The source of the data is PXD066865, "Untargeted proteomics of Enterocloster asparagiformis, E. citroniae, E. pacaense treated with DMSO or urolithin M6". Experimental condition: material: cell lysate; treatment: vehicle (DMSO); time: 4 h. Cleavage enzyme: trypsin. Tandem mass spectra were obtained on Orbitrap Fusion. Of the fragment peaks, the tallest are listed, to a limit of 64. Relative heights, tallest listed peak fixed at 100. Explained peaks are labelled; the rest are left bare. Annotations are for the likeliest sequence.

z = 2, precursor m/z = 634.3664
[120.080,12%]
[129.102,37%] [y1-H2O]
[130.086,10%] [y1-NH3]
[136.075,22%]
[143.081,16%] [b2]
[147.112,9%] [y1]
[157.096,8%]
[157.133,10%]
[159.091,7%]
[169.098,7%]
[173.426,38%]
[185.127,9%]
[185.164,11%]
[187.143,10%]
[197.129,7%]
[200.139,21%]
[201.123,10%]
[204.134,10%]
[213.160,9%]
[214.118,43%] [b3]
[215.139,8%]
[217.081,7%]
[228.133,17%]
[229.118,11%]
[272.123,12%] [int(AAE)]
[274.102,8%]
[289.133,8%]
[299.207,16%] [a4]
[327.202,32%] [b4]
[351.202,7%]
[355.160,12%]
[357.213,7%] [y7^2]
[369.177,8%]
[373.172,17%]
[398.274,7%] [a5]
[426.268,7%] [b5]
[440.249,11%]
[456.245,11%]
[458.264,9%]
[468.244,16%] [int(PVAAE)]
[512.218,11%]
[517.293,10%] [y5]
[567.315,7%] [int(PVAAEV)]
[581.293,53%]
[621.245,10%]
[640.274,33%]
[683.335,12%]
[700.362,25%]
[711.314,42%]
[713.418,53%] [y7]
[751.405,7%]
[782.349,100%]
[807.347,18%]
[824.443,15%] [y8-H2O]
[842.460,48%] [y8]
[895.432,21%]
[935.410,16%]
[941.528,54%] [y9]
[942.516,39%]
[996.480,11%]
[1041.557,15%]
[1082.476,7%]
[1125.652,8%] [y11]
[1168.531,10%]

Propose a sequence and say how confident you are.
AAALVEPVAAEVK
ID confidence: 99%

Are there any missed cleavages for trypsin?
None present.

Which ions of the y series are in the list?
y1, y5, y7, y8, y9 and y11.